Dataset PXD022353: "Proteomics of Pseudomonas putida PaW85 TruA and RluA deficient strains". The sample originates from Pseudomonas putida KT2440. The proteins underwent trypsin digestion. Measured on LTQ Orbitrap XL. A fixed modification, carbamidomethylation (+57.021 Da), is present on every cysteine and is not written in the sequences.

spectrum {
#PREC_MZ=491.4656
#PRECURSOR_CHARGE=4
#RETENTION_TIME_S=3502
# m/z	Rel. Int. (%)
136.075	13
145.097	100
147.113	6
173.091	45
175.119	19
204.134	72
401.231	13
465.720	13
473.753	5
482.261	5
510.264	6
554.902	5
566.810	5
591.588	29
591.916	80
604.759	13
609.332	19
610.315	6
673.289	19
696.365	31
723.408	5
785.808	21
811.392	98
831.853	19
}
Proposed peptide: ATQDTTHYDYYREDGK
Match probability: 0.90
Modifications: none; Chemical formula: C84H119N23O32; Precursor error: -3.0 ppm; Order taken from the database: A1-T2, D4-T6, Y8-D9, Y10-D14
Fragment assignments: 145.097 (a2+), 204.134 (y2+), 173.091 (b2+), 831.853 (y13++), 673.289 (y10++), 465.720 (y7++), 136.075 (imm(Y)), 604.759 (y9++), 147.113 (y1+), 554.902 (y13+++)